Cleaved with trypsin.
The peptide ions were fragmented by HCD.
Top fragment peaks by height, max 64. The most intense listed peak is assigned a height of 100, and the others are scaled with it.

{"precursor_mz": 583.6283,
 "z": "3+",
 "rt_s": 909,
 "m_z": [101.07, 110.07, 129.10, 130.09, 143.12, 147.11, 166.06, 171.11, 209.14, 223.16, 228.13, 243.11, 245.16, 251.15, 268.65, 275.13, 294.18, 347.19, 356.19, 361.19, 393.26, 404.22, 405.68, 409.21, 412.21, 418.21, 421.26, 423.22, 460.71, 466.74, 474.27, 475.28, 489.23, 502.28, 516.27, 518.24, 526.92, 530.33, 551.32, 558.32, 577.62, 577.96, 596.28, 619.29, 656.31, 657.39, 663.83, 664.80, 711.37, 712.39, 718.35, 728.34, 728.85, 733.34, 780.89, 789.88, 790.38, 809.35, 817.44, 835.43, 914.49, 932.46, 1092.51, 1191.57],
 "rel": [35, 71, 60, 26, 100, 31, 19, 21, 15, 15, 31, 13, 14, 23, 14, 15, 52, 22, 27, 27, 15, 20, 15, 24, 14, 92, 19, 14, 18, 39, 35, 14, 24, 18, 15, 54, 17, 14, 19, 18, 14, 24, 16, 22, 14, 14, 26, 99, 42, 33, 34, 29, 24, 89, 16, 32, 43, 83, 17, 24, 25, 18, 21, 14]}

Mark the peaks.
147.11 → y1 +K
294.18 → y2 +F
423.22 → y3 +E
551.32 → y4 +K
817.44 → y6 +EH
596.28 → y9++ +VC[+57.0215]D
664.80 → y10++ +H
733.34 → y11++ +H
489.23 → y11+++
789.88 → y12++ +I
526.92 → y12+++
171.11 → b2 +GI
421.26 → b4 +IH
558.32 → b5 +H
657.39 → b6 +V
409.21 → b7++ +C[+57.0215]
932.46 → b8 +D
663.83 → b11++ +EHK
728.34 → b12++ +E
129.10 → y1-H2O
130.09 → y1-NH3
780.89 → y12-H2O++
143.12 → a2
393.26 → a4
577.62 → p-H2O+++
577.96 → p-NH3+++
223.16 → int. IH-CO
251.15 → int. IH
275.13 → int. HH
110.07 → imm H
790.38 → y12++ M+1

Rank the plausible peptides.
GIIHHVC[+57.0215]DEHKEFK, 90%